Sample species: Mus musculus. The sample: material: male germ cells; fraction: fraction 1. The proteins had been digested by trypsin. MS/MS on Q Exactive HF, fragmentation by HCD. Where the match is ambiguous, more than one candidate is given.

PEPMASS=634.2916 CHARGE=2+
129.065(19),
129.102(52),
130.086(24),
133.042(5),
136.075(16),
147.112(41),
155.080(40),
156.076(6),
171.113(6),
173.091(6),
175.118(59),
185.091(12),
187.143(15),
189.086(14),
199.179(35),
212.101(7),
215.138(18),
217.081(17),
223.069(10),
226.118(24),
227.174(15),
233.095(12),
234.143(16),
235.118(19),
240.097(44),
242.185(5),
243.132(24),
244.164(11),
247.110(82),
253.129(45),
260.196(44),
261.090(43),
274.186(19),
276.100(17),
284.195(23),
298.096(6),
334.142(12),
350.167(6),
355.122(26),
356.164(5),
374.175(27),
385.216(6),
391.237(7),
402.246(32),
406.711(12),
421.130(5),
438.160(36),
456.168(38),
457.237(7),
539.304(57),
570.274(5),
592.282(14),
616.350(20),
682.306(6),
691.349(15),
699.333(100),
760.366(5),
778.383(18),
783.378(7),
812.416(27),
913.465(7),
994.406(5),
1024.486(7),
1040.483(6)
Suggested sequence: [Gln->pyro-Glu]-QQDTLC[Carbamidomethyl]HQVR
Match confidence: near certain
Modifications: cyclisation to pyroglutamate on the N-terminus and carbamidomethylation on C6; Calculated monoisotopic mass: 1266.5775 Da; Mass error: -7.0 ppm; Intensity explained: 37%; Organism: Mus musculus; Precursor neutral mass: 1266.569 Da; Order not fixed by the main ion series: Q1-Q2
Annotated peaks:
133.042 → imm C(cam)
175.118 → y1
212.101 → a2
223.069 → b2-NH3
240.097 → b2
274.186 → y2
350.167 → y5^2
355.122 → b3
385.216 → y3-NH3
402.246 → y3
406.711 → y6^2
438.160 → b4-H2O
456.168 → b4
457.237 → y7^2
539.304 → y4
570.274 → y9-NH3^2
682.306 → y5-NH3
699.333 → y5
812.416 → y6
913.465 → y7
994.406 → b8